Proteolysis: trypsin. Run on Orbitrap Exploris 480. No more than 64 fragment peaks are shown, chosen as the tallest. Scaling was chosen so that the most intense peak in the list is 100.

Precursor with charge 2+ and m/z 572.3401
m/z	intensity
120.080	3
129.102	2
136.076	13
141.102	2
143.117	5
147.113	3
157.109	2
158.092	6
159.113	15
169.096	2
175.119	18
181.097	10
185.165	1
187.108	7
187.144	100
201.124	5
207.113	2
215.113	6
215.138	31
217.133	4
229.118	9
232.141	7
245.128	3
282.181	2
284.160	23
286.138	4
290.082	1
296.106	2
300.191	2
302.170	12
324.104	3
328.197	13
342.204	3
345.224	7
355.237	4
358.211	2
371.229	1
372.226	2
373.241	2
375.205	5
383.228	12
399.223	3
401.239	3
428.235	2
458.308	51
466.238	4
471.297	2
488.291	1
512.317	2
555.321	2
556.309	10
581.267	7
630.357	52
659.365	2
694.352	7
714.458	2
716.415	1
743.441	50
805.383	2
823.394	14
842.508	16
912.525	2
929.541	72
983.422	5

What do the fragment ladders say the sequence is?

Precursor m/z 572.3401, charge 2+, neutral mass 1142.666 Da.

y series, C-terminal residue first, counted from water plus a proton (19.018):
y1 175.119: +156.101 = R
y2 232.141: +57.022 = G
y3 345.224: +113.083 = L/I
y4 458.308: +113.084 = L/I
y6 630.357: +172.049 = possibly D + G (order not shown)
y7 743.441: +113.084 = L/I
y8 842.508: +99.067 = V
y9 929.541: +87.033 = S
Last y ion to whole peptide (MH+): 214.13 = possibly L/I + T (order not shown)

b ions, from the N-terminus, starting at a proton (1.007):
b2 215.138: +214.131 = possibly L/I + T (order not shown)
b3 302.170: +87.032 = S
b4 401.239: +99.069 = V

Combined: <214.131>SVL<172.049>LLGR. These steps give only the mass of each gap. Each L may be isoleucine.

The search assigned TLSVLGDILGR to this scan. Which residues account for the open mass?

214.131: TL, 214.132 by calculation
172.049: GD, 172.048 by calculation
Its calculated mass is 1142.666 Da, and the precursor gives 1142.666.

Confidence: confident
Ions assigned:
157.11 → y1-H2O
158.09 → y1-NH3
159.11 → int(SV-CO)
169.10 → int(SV-H2O)
175.12 → y1
187.11 → int(SV)
187.14 → a2
201.12 → int(LS)
215.11 → y2-NH3
215.14 → b2
229.12 → int(DI)
232.14 → y2
282.18 → int(LSV-H2O)
284.16 → b3-H2O
286.14 → int(LGD)
300.19 → int(LSV)
302.17 → b3
328.20 → y3-NH3
342.20 → int(DIL)
345.22 → y3
372.23 → y7²⁺
373.24 → a4
383.23 → b4-H2O
399.22 → int(LGDI)
401.24 → b4
458.31 → y4
555.32 → y5-H2O
556.31 → y5-NH3
630.36 → y6
743.44 → y7
842.51 → y8
929.54 → y9